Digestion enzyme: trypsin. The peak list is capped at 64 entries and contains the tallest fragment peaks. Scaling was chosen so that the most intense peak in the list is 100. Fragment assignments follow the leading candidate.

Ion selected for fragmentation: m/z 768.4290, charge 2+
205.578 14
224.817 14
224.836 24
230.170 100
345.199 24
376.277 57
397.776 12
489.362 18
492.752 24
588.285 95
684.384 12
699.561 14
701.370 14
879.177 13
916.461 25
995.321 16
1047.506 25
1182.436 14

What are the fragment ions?
230.170 (intact tag) | 588.285 (b4) | 376.277 (y1) | 916.461 (b7) | 1047.506 (b8) | 345.199 (b1) | 489.362 (y2) | 701.370 (b5)

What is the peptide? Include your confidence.
[TMT6plex]-DAGDLSQMIK[TMT6plex]
Posterior probability: 0.99
Also possible: n/a

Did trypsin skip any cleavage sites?
None.

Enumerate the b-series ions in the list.
b1, b4, b5, b7 and b8.

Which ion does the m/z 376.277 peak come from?
Peak m/z 376.277 -> y1: the last residue (K), charge 1+.

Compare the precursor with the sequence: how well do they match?
The theoretical value, m/z 768.4288, yields a relative error of +0.2 ppm.